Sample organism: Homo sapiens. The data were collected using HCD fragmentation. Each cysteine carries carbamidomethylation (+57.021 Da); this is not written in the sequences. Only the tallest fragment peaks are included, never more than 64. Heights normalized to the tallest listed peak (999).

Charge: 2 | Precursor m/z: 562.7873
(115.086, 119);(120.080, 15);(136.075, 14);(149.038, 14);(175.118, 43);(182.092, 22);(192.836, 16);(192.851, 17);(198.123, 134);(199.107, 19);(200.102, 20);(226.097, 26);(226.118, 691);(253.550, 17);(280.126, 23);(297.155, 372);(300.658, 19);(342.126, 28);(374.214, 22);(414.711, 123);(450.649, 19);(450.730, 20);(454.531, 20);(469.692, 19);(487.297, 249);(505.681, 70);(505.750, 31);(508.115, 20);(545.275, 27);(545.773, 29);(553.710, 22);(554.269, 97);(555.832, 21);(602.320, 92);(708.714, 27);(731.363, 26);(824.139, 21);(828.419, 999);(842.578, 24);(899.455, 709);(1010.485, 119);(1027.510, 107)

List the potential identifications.
PQAPEDLAQR, very strong

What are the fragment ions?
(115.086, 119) [n/a];(120.080, 15) [n/a];(136.075, 14) [n/a];(149.038, 14) [n/a];(175.118, 43) [y1];(182.092, 22) [n/a];(192.836, 16) [n/a];(192.851, 17) [n/a];(198.123, 134) [a2];(199.107, 19) [n/a];(200.102, 20) [internal-QA];(226.097, 26) [n/a];(226.118, 691) [b2];(253.550, 17) [n/a];(280.126, 23) [b3-NH3];(297.155, 372) [b3];(300.658, 19) [n/a];(342.126, 28) [internal-PED];(374.214, 22) [y3];(414.711, 123) [y7 2+];(450.649, 19) [n/a];(450.730, 20) [n/a];(454.531, 20) [n/a];(469.692, 19) [n/a];(487.297, 249) [y4];(505.681, 70) [n/a];(505.750, 31) [y9-NH3 2+];(508.115, 20) [n/a];(545.275, 27) [n/a];(545.773, 29) [n/a];(553.710, 22) [n/a];(554.269, 97) [precursor-NH3 2+];(555.832, 21) [n/a];(602.320, 92) [y5];(708.714, 27) [n/a];(731.363, 26) [y6];(824.139, 21) [n/a];(828.419, 999) [y7];(842.578, 24) [n/a];(899.455, 709) [y8];(1010.485, 119) [y9-NH3];(1027.510, 107) [y9]

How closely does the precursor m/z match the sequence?
Expected m/z 562.7884; deviation -1.9 ppm.

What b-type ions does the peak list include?
b2 and b3.

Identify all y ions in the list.
y1, y3, y4, y5, y6, y7, y8 and y9.

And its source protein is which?
DNA-directed RNA polymerase II subunit GRINL1A (POLR2M, P0CAP2), residues 10 to 19.